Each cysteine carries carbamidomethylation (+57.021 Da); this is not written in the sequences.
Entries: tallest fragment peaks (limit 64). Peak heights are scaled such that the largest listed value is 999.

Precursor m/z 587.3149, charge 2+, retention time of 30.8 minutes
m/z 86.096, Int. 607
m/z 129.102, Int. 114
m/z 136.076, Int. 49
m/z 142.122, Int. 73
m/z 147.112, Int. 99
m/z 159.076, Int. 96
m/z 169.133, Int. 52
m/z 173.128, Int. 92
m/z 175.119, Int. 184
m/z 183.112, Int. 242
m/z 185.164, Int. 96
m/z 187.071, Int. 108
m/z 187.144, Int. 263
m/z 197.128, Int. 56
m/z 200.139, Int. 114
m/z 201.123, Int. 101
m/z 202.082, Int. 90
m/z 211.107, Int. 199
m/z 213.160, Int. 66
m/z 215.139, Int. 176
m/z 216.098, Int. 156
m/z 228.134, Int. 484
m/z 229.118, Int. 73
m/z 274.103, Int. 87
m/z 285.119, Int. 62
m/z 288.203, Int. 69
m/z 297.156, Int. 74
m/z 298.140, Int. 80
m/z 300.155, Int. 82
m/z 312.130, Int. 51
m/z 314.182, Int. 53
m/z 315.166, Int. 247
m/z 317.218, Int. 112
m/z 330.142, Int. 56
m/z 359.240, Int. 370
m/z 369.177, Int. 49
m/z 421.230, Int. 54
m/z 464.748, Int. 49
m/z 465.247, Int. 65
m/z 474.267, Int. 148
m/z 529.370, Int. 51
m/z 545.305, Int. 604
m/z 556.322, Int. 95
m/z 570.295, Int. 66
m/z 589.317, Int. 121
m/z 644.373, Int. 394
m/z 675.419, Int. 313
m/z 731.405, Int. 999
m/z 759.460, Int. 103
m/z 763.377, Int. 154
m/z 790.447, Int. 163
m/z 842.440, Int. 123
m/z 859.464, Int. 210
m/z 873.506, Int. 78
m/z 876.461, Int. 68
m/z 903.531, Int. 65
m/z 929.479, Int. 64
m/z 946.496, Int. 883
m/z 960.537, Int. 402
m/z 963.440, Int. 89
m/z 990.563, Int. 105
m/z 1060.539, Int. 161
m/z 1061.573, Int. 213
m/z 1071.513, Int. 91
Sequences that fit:
1. LNSQSVADALR	firm
Elemental formula: C48H84N16O18; Calculated monoisotopic mass: 1172.6149 Da; Intensity explained: 61%; Order taken from the database: none
What each peak is:
- 86.096: L/I immonium
- 159.076: internal-AD-CO
- 175.119: y1
- 187.071: internal-AD
- 200.139: a2
- 202.082: internal-NS
- 211.107: b2-NH3
- 216.098: internal-SQ
- 228.134: b2
- 288.203: y2
- 297.156: b3-H2O
- 298.140: b3-NH3
- 300.155: internal-DAL
- 312.130: internal-NSQ-H2O
- 315.166: b3
- 330.142: internal-NSQ
- 359.240: y3
- 421.230: y8-H2O++
- 464.748: y9-H2O++
- 474.267: y4
- 545.305: y5
- 644.373: y6
- 731.405: y7
- 842.440: y8-NH3
- 859.464: y8
- 946.496: y9
- 1060.539: y10
Probably mixed in: ITSNTELVGLK [z=2] - y1 147.112, b2 215.139, y3 317.218, y5 529.370, y7 759.460, y8 873.506, y9 960.537

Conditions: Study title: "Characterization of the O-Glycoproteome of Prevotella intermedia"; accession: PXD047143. Sample origin: Prevotella intermedia ATCC 25611 = DSM 20706. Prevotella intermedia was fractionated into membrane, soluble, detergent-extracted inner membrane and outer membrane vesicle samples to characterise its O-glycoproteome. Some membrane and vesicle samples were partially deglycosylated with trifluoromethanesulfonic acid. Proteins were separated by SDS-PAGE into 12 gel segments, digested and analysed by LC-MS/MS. Conditions of this sample: strain: ATCC 25611. Protein digestion was performed with trypsin. Recorded on Orbitrap Fusion Lumos.